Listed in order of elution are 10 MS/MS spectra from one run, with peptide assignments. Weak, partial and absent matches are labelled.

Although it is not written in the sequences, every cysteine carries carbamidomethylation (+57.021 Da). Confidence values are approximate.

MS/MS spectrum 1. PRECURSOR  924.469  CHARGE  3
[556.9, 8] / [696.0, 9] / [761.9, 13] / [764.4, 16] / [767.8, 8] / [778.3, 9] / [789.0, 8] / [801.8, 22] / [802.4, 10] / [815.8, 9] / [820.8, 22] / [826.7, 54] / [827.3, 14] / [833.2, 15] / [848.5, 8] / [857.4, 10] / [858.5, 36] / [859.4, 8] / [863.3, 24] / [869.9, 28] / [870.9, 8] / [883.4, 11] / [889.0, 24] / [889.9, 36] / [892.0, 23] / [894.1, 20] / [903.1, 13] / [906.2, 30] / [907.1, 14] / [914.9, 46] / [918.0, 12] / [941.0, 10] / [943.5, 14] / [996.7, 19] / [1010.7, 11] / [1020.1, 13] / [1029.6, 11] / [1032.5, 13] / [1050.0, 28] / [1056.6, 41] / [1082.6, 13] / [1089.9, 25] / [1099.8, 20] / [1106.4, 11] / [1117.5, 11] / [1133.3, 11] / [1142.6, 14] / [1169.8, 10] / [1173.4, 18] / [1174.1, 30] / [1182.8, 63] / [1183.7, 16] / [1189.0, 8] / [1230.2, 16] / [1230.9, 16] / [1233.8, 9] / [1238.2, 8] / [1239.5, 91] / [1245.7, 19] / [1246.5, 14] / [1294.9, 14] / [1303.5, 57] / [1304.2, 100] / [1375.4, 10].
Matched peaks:
  943.5 y8
  1056.6 y9 +L
  820.8 y14++
  1050.0 y18++
  1099.8 y19++ +V
  1245.7 b11
  858.5 b15++
  914.9 b16++ +L
  996.7 b17++ +Y
  1133.3 b20++ +ADS
  1182.8 b21++ +V
  1239.5 b22++ +L
  1303.5 b23++ +E
Top hit: LMETVVACDIIKN[Deamidated]NILYADSVLEF, probability 0.50; LMETVVACDIIKNN[Deamidated]ILYADSVLEF, probability 0.30
The fragments leave the site open.

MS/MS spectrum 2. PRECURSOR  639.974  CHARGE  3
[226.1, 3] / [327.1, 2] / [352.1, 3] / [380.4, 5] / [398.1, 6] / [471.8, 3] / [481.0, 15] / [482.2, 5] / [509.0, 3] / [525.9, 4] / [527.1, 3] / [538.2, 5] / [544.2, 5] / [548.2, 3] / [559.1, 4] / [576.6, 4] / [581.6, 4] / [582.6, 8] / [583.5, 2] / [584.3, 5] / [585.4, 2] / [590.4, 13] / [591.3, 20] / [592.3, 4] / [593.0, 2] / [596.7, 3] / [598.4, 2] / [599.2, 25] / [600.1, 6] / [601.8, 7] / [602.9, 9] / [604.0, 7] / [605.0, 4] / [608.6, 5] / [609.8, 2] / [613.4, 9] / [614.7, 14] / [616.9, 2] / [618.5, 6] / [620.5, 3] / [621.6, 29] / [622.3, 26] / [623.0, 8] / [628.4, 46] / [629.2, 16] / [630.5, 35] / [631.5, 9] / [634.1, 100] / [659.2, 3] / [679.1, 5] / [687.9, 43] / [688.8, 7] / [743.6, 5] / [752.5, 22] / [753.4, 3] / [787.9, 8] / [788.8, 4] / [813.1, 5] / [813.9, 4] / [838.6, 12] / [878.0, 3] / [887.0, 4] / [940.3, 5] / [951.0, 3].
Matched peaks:
  538.2 y9++
  602.9 y10++ +E
  687.9 y12++ +GI
  752.5 y13++ +E
  787.9 y14++ +A
  838.6 y15++ +T
  544.2 b5
  226.1 b2-NH3
  591.3 b11-H2O++ or y16-H2O+++
  634.1 p-H2O+++
Top hit: QNTAEGIENEIN[Deamidated]KAEEK, probability 0.55; QNTAEGIEN[Deamidated]EINKAEEK, probability 0.40
The fragments leave the site open.

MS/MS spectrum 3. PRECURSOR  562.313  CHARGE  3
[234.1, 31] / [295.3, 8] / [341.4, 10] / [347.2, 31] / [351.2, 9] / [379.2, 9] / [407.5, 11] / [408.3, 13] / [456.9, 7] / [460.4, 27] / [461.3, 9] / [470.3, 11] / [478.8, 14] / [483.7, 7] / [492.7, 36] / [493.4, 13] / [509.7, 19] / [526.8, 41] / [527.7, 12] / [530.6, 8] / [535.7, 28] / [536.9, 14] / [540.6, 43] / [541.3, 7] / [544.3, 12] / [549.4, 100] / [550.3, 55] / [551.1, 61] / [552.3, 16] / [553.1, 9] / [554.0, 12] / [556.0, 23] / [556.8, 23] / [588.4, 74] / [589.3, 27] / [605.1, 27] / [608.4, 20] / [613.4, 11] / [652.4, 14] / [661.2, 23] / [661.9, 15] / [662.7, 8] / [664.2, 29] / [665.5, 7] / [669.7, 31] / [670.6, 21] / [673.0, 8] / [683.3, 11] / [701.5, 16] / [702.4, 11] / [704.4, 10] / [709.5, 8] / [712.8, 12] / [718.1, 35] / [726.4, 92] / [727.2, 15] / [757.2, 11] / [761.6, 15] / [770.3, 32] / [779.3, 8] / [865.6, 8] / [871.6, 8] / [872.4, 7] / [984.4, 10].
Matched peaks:
  234.1 y2 +SK
  347.2 y3 +I
  460.4 y4 +I
  588.4 y5 +Q
  701.5 y6 +I
  351.2 y6++
  408.3 y7++ +N
  551.1 y11++
  608.4 y12++ +N
  673.0 y13++ +E
  779.3 y15++ +VL
  470.3 b4
  407.5 b8++
  492.7 b10++ +GN
  549.4 b11++ +I
  613.4 b12++ +Q
  669.7 b13++ +I
  726.4 b14++ +I
  770.3 b15++ +S
  483.7 b10-H2O++
  341.4 b3 or b6-H2O++
  461.3 y4 M+1
  589.3 y5 M+1
Top hit: KVLENN[Deamidated]GGGNIQIISK, probability 0.85; KVLEN[Deamidated]NGGGNIQIISK, probability 0.15
The fragments leave the site open.
Order not fixed by the main ion series: V2-L3, N6-G8

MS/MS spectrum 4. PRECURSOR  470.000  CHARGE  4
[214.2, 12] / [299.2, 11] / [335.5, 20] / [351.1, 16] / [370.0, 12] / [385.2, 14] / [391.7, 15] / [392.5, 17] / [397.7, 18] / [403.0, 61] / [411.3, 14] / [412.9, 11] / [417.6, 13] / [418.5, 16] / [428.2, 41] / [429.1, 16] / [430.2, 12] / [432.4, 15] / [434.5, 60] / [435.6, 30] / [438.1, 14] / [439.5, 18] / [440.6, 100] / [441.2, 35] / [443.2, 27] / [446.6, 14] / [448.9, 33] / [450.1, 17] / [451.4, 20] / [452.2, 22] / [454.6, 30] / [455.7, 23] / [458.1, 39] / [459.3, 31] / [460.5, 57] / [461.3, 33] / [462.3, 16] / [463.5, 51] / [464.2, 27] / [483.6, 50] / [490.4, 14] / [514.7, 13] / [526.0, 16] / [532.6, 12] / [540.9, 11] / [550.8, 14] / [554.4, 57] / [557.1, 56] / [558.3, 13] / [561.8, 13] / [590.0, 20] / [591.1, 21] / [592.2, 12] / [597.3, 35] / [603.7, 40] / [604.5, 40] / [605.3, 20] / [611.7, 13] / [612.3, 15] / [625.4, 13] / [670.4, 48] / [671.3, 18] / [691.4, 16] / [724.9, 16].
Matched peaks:
  428.2 y4
  557.1 y5 +E
  670.4 y6 +L
  612.3 y13++
  440.6 b9++
  526.0 b11++ +VA
  554.4 b12++ +G
  603.7 b13++ +V
  724.9 b15++ +LE
  429.1 y4 M+1
  558.3 y5 M+1
  671.3 y6 M+1
Top hit: NCHIGAGAVVAGVLEPPSK with an M+1 precursor, probability 0.99
Taxon: Eubacterium limosum; Order not fixed by the main ion series: N1-A6, G7-V9, V10-A11, P16-K19

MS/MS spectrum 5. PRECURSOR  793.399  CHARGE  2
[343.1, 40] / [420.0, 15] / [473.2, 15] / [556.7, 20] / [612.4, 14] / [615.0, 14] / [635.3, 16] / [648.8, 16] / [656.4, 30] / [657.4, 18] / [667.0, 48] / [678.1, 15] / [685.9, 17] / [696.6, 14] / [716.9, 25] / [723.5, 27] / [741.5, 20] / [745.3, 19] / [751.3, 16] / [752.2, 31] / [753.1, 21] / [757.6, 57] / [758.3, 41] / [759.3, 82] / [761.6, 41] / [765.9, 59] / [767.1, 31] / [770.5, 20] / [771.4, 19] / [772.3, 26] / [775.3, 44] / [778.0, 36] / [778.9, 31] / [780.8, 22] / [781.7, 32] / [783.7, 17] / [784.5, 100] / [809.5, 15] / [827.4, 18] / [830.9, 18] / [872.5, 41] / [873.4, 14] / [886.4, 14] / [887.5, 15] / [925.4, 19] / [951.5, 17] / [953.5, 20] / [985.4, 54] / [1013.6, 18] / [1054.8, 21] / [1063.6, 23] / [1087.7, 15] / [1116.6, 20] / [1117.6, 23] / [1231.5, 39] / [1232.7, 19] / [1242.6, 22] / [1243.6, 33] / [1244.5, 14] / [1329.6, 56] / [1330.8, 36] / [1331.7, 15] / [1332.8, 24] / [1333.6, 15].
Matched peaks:
  343.1 y3 +PAR
  759.3 y7
  872.5 y8 +I
  985.4 y9 +L
  1116.6 y10 +M
  1231.5 y11 +N[Deamidated]
  667.0 y12++ +T
  827.4 b8
  1013.6 b10 +DA
  1243.6 b12 +TE
  925.4 b9-NH3
  784.5 p-H2O++
  873.4 y8 M+1
  1232.7 y11 M+1
  1244.5 b12 M+1
Top hit: GPVTN[Deamidated]MLIDATEPAR, probability 0.95
Order not fixed by the main ion series: G1-V3, D9-A10, T11-E12, P13-R15

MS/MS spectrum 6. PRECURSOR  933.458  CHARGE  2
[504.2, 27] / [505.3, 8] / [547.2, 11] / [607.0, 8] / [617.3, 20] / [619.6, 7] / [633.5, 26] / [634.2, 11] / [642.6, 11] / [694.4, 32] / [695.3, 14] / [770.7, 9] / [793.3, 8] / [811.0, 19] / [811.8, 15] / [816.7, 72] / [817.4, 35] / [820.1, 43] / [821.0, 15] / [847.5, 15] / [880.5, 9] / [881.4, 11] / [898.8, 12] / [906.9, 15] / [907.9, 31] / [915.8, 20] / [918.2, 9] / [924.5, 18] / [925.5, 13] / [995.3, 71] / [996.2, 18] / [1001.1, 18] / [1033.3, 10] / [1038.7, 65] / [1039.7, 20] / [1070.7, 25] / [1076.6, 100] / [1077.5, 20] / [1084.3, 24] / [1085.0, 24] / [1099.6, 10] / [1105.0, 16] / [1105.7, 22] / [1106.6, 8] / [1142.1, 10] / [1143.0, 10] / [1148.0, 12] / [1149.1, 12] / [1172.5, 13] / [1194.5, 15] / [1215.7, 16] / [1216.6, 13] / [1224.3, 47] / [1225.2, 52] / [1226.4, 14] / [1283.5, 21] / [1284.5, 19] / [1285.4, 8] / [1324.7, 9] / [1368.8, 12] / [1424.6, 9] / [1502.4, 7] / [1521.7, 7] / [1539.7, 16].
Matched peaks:
  547.2 y5
  694.4 y6 +F
  793.3 y7 +V
  1194.5 y10 +CQL
  1424.6 y12 +TE
  1539.7 y13 +N[Deamidated]
  820.1 y14++ +V
  1172.5 b10
  1521.7 y13-H2O
  924.5 p-H2O++
  695.3 y6 M+1
Top hit: INVN[Deamidated]TECQLVFAEATR, probability 0.70

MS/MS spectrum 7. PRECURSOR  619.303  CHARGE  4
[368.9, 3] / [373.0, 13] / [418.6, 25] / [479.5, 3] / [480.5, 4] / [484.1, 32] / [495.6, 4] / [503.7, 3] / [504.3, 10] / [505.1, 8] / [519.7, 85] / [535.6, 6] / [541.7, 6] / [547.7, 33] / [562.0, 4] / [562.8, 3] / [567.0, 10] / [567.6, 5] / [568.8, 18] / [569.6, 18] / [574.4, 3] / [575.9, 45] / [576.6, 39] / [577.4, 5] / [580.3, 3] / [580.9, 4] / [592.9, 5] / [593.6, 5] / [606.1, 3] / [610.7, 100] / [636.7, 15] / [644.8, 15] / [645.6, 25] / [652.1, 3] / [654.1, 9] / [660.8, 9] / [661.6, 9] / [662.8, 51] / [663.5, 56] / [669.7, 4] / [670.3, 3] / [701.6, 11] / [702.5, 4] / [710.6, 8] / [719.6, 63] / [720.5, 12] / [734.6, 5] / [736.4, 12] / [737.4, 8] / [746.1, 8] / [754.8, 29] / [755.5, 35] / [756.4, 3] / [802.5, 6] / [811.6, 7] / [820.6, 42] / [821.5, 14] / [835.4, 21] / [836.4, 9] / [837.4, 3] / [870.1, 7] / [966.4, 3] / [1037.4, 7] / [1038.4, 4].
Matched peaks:
  755.5 y6
  568.8 y9++ +EN[Deamidated]H
  662.8 y11++ +ST
  719.6 y12++ +L
  754.8 y13++ +A
  820.6 y14++ +M
  547.7 y14+++
  870.1 y15++ +V
  479.5 b4
  736.4 b6 +PC
  835.4 b7 +V
  418.6 b7++
  966.4 b8 +M
  484.1 b8++
  1037.4 b9 +A
  519.7 b9++
  575.9 b10++ +L
  734.6 b13++ +STE
  654.1 y11-H2O++
  710.6 y12-H2O++
  567.0 b10-H2O++
  504.3 y4-NH3 or y8++
  756.4 y6 M+1
  836.4 b7 M+1
  1038.4 b9 M+1
Top hit: IHIDPCVMALSTEN[Deamidated]HSFLNFK, probability 0.60; IHIDPCVMALSTENHSFLN[Deamidated]FK, probability 0.30
The fragments leave the site open.
Taxon: Eubacterium limosum

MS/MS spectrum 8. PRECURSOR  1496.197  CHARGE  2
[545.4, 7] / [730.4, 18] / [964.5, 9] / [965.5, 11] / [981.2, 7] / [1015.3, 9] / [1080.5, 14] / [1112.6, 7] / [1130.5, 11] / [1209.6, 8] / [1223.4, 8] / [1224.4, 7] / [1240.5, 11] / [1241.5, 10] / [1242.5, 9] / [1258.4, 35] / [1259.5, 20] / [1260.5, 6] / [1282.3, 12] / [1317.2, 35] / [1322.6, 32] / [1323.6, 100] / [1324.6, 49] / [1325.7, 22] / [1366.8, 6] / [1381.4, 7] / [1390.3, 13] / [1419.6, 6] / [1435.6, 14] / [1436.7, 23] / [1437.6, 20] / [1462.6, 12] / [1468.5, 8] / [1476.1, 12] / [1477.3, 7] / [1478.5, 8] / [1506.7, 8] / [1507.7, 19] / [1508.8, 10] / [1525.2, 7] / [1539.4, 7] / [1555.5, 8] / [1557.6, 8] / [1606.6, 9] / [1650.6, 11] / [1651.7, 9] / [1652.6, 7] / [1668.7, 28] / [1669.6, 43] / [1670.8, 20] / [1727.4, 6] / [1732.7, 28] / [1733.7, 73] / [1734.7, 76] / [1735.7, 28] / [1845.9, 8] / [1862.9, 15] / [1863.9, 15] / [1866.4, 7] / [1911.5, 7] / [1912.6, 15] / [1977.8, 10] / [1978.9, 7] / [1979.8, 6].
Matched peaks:
  545.4 y4
  965.5 y8
  1080.5 y9 +D
  1209.6 y10 +E
  1323.6 y11 +N
  1436.7 y12 +I
  1507.7 y13 +A
  1733.7 y15 +PE
  1862.9 y16 +E
  1977.8 y17 +D
  1282.3 y22++
  1390.3 y24++ +ES
  1258.4 b11
  1668.7 b15
  1419.6 y12-NH3
  1845.9 y16-NH3
  1112.6 b10-NH3
  1240.5 b11-H2O
  1650.6 b15-H2O
  1259.5 b11 M+1
  1324.6 y11 M+1
  1437.6 y12 M+1
  1508.8 y13 M+1
  1734.7 y15 M+1
  1863.9 y16 M+1
  1978.9 y17 M+1
Top hit: VLESNQDLDDEPEAINEDAYAN[Deamidated]WIVK, probability 0.55

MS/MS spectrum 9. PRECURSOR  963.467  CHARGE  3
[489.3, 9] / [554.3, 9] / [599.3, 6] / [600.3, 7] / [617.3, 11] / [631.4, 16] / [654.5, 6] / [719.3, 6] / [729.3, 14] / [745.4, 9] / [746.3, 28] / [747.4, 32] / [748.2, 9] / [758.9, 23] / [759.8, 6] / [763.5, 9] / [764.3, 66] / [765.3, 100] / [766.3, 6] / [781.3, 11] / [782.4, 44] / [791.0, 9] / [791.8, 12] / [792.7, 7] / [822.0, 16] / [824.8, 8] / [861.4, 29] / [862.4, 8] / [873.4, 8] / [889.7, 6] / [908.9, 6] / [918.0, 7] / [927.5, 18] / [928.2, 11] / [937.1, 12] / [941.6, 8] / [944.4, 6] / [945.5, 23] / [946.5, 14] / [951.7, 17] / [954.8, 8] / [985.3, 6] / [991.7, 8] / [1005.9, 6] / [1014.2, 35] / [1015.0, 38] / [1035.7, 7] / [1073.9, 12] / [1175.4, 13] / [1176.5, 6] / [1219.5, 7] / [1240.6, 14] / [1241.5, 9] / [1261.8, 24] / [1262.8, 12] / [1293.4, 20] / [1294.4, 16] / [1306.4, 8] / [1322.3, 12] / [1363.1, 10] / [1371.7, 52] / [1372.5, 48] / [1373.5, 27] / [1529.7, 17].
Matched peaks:
  489.3 y4
  861.4 y8
  1175.4 y11 +TNV
  1306.4 y12 +M
  758.9 y14++ +PI
  824.8 y15++ +M
  945.5 y17++ +LQ[Deamidated]
  554.3 b6
  791.8 b15++
  1015.0 b19++
  1293.4 b24++
  1322.3 b25++ +G
  1371.7 b26++ +V
  765.3 b8-H2O
  862.4 y8 M+1
  1176.5 y11 M+1
Top hit: LAALGQNDTDLQ[Deamidated]MPIMTNVGDEAWGVK, probability 0.55; LAALGQN[Deamidated]DTDLQMPIMTNVGDEAWGVK, probability 0.15; LAALGQNDTDLQMPIMTN[Deamidated]VGDEAWGVK, probability 0.10
The fragments leave the site open.

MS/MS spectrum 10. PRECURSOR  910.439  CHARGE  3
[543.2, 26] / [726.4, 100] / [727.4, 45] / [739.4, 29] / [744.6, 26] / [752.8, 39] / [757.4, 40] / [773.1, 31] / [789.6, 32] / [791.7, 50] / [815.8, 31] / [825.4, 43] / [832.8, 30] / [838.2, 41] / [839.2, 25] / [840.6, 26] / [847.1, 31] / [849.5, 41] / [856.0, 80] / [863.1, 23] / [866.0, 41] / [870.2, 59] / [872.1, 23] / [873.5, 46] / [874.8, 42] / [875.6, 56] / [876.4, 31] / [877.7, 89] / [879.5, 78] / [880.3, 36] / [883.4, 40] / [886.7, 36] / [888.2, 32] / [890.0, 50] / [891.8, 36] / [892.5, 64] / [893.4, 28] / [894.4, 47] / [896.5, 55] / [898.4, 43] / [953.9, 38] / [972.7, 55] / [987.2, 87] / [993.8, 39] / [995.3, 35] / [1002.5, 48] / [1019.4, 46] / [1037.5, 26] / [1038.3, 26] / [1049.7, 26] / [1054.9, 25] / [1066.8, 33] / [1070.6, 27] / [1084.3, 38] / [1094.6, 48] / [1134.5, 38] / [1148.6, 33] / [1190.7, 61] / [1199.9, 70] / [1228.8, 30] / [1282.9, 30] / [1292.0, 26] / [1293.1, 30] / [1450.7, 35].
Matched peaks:
  726.4 y6
  825.4 y7 +V
  995.3 y9 +GL
  1066.8 y10 +A
  791.7 y15++
  856.0 y16++ +E
  987.2 y18++ +YV
  1037.5 y19++ +T
  543.2 b5
  757.4 b7 +LT
  1019.4 b9 +YV
  832.8 b15++
  896.5 b17++ +AG
  1002.5 b19++ +LV
  1084.3 b20++ +Y
  1292.0 b24++
  739.4 b7-H2O
  1148.6 b10 or b21++
  727.4 y6 M+1
Top hit: DVTQVLTYVEN[Deamidated]GEVDAGLVYETDAK, probability 0.80

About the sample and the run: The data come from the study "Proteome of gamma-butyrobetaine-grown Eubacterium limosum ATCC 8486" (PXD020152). Organism: Eubacterium limosum. Proteome of Eubacterium limosum grown on gamma-butyrobetaine to identify enzymes for its demethylation. Four biological replicate cultures were analyzed; comparison to lactate-grown cells comes from earlier datasets. Sample details: strain: ATCC 8486; genome: CP019962.1; material: cells; treatment: gamma-butyrobetaine as growth substrate; dose: 50 mM; medium: defined anaerobic low salt medium. Protease used: trypsin. Measured on Orbitrap Fusion. Low-resolution MS/MS; allow 0.5 m/z on fragment masses.